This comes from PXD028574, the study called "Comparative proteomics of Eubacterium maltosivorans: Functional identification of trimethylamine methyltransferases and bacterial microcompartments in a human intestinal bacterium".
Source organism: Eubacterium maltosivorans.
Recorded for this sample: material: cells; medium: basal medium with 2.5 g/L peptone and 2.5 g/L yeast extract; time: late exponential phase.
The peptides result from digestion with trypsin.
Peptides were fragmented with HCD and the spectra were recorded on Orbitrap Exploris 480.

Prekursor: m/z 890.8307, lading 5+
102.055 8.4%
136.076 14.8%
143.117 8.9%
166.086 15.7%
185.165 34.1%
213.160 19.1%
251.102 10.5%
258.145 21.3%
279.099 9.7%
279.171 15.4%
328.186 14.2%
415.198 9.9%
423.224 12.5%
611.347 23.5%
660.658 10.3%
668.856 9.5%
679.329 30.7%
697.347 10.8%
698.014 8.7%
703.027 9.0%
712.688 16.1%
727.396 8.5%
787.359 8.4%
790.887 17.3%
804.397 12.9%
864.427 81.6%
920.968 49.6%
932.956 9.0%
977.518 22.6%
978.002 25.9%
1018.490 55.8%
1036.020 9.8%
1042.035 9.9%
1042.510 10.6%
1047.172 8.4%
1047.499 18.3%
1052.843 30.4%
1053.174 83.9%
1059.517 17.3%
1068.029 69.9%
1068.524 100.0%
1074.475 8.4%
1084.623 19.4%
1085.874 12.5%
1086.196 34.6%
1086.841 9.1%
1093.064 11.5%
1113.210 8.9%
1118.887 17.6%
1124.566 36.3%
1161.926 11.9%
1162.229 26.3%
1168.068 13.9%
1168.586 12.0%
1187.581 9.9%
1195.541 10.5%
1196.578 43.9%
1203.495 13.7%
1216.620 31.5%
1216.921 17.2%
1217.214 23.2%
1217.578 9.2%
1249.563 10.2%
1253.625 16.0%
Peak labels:
1084.623: y9+
611.347: y10++
668.856: y11++
790.887: y13++
864.427: y14++
920.968: y15++
977.518: y16++
1042.035: y17++
1052.843: y26+++
1085.874: y27+++
1118.887: y28+++
213.160: b2+
328.186: b3+
804.397: b7+
1195.541: b10+
787.359: b7-NH3+
185.165: a2+
102.055: Imm-E
136.076: Imm-Y
1053.174: y26+++ 13C
Ranking: {"LVDYANQYEVVPERFDGENEELIFEDDHPFIVRNPNK": "90%"}
Mods: none | Chemical formula: C200H293N51O65 | Theoretical neutral mass: 4449.1190 Da | Explained intensity: 36% | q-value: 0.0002 | Protein match: 4Fe-4S dicluster domain-containing protein (CPZ25_006590, A0A4P9C6H4) | Protein's organism: Eubacterium maltosivorans | Precursor neutral mass: 4449.117 Da | Residues the ladder does not order: L1-V2, Y4-Q7, Y8-E9, P12-E20, E25-D26, P29-K37